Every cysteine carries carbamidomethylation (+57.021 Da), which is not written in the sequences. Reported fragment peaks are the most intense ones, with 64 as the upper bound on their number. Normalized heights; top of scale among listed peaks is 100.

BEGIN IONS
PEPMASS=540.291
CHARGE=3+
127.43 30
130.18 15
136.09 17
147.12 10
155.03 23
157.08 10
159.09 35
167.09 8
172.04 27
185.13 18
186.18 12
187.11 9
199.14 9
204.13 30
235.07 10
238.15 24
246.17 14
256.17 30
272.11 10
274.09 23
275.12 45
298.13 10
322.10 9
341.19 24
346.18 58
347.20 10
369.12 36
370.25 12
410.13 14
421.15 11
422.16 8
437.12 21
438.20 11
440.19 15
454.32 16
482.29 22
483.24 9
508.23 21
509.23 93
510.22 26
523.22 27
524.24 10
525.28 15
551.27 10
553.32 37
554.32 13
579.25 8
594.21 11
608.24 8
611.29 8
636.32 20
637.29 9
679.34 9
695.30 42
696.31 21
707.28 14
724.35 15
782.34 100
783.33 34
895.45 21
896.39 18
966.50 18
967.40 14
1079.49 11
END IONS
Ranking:
* GNPSALLALSWYAAGK [99%]
Elemental formula: C75H115N19O21 | Monoisotopic mass: 1617.8515 Da | Explained intensity: 54% | Source protein: Glucose-6-phosphate isomerase (pgi, Q10XI2) | Protein positions: 278-293 | Species: Trichodesmium erythraeum | Neutral mass: 1617.851 Da | Stretches of unproven order: G1-N2, P3-L6
Ion assignments:
mz,ion
782.34,y7
509.23,y5
346.18,y4
275.12,y3
695.30,y6
159.09,immonium W
783.33,y7 13C
204.13,y2
523.22,b6-NH3
172.04,b2
510.22,y5 13C
155.03,b2-NH3
696.31,y6 13C
895.45,y8
636.32,b7-NH3
966.50,y9
136.09,immonium Y
724.35,b8 or y14^2+
967.40,y9 13C
410.13,b5-NH3 or b9-H2O^2+
1079.49,y10
524.24,b6-NH3 13C
147.12,y1

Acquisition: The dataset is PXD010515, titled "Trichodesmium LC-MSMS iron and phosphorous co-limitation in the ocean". The sample material stems from Trichodesmium erythraeum IMS101. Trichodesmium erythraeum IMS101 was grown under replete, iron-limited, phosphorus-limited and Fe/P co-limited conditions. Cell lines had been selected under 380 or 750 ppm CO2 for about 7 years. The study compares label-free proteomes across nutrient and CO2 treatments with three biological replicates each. Sample details: strain: IMS101. Enzyme: trypsin. Instrument of acquisition: Orbitrap Fusion. Fragment m/z values are accurate only to about 0.5.